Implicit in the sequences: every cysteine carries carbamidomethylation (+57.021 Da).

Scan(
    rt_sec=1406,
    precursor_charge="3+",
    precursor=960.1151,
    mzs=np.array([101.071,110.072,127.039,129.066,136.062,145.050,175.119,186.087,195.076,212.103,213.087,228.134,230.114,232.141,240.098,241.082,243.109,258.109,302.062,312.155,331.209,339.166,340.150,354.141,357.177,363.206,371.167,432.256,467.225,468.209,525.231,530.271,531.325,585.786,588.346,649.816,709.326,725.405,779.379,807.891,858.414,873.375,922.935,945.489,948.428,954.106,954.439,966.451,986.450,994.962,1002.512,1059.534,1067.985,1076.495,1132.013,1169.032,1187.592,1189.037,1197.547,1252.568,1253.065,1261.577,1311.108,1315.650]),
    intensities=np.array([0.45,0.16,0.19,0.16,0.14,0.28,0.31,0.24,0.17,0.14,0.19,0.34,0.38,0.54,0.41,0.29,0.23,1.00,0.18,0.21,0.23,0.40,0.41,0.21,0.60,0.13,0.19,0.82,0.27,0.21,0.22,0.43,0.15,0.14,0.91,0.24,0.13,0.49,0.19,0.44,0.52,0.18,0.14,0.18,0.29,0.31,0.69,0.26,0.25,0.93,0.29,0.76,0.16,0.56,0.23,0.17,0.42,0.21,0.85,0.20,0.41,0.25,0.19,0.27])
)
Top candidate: QEVQGGQYGSETGGGQQQGGGYHGVTVGR - very strong
Mods: none
Formula: C118H180N40O45
Theoretical neutral mass: 2877.3026 Da
Error: +7.2 ppm
Intensity explained: 90%
Protein: Bifunctional inhibitor/plant lipid transfer protein/seed storage helical domain-containing protein (CFC21_012926, A0A3B5ZZS1)
Residues: 135-163
Organism: Triticum aestivum
Neutral mass: 2877.323 Da
Residues whose order the peaks leave open: Q1-E2, G6-Q7, G14-Q16, G21-Y22
Fragment assignments:
258.11	b2
994.96	y21(2+)
588.35	y6
1197.55	y25(2+)
432.26	y4
1059.53	y11
954.44	prec-NH3(3+)
357.18	b3
1076.50	y22(2+)
232.14	y2
858.41	y18(2+)
725.41	y7
101.07	a1
807.89	y17(2+)
530.27	y11(2+)
1187.59	y12
240.10	b2-H2O
1253.07	y26-NH3(2+)
340.15	b3-NH3
339.17	b3-H2O
230.11	a2
228.13	int VQ
175.12	y1
954.11	prec-H2O(3+)
241.08	b2-NH3
1002.51	y10
467.23	b4-H2O
1315.65	y13
966.45	y20(2+)
1261.58	y26(2+)
986.45	y21-NH3(2+)
649.82	y13-NH3(2+)
186.09	int QG
1132.01	y23-NH3(2+)
243.11	int QGG
331.21	y3
525.23	b5-NH3
468.21	b4-NH3
1189.04	y25-NH3(2+)
1252.57	y26-H2O(2+)
371.17	int QGGQ
779.38	y16(2+)
1311.11	y27(2+)
945.49	y9
873.38	b8-NH3
1169.03	y24(2+)
1067.99	y22-NH3(2+)
110.07	H immonium
531.33	y5
585.79	y12-NH3(2+)
922.94	y19(2+)
709.33	b7-H2O
363.21	y7(2+)

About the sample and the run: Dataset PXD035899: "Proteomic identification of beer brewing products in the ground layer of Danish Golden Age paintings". Palaeoproteomic analysis of the ground layer of canvas paintings from the Danish Golden Age, to identify the protein-based materials used. Samples from ten paintings were digested and measured by LC-MS/MS alongside laboratory blanks, and the data were also processed with a metabolomics workflow. Experimental condition: material: painting ground layer (canvas). The digesting enzyme was trypsin. Note that the data were acquired on Q Exactive HF with HCD fragmentation.